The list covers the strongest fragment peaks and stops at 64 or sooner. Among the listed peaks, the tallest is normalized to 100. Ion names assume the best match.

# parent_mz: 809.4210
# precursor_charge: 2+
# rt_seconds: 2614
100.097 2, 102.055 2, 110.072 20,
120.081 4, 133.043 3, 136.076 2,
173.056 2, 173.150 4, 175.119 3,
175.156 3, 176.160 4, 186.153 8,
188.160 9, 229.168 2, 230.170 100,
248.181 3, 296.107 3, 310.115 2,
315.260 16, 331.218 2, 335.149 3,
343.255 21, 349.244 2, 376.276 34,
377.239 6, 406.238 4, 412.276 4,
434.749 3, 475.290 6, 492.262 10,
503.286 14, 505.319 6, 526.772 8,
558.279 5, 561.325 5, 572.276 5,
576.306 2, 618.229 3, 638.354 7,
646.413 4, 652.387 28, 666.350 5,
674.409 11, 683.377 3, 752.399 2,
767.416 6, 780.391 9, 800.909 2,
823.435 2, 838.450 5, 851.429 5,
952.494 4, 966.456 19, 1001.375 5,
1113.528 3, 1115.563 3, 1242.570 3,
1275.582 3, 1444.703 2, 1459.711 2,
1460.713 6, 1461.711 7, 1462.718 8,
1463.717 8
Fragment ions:
m/z 102.06: Imm-E
m/z 120.08: Imm-F
m/z 133.04: Imm-C(cam)
m/z 136.08: Imm-Y
m/z 230.17: cleaved tag
m/z 315.26: a1
m/z 343.26: b1
m/z 376.28: y1
m/z 475.29: a2
m/z 503.29: b2
m/z 505.32: y2
m/z 558.28: y7^2
m/z 638.35: a3
m/z 652.39: y3
m/z 666.35: b3
m/z 752.40: a4
m/z 767.42: y4
m/z 780.39: b4
m/z 800.91: parent-NH3^2
m/z 823.44: a5
m/z 838.45: y5
m/z 851.43: b5
m/z 952.49: y6
m/z 966.46: b6
m/z 1113.53: b7
m/z 1115.56: y7
m/z 1242.57: b8
m/z 1275.58: y8
ID: (tmt)-LC(cam)YNADFEK(tmt)
Posterior probability: 0.99
Mods: a TMT 6/10/11-plex tag on the N-terminus, carbamidomethylation on C2 and a TMT 6/10/11-plex tag on K9; Molecular formula: C67[13C]8H114N14[15N]2O21S; Monoisotopic mass: 1616.8274 Da; Precursor mass error: +0.0 ppm; Backbone bonds with an ion: 8 of 8; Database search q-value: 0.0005; Protein match: Glutathione S-transferase Mu 7 (Gstm7, Q80W21); Residues: 114-122; Observed mass: 1616.827 Da; Stretches of unproven order: none

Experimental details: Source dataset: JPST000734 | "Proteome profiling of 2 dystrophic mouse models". Species sampled: Mus musculus. Recorded for this sample: strain: C57BL/6 background; material: tibialis anterior muscle; health: mixed: healthy and Duchenne muscular dystrophy models; multiplexed genotypes: wild type, mdx, mdx52 (3 mice each); fraction: IEF fraction 47. Protease: trypsin. Fragmentation: HCD; instrument: Q Exactive.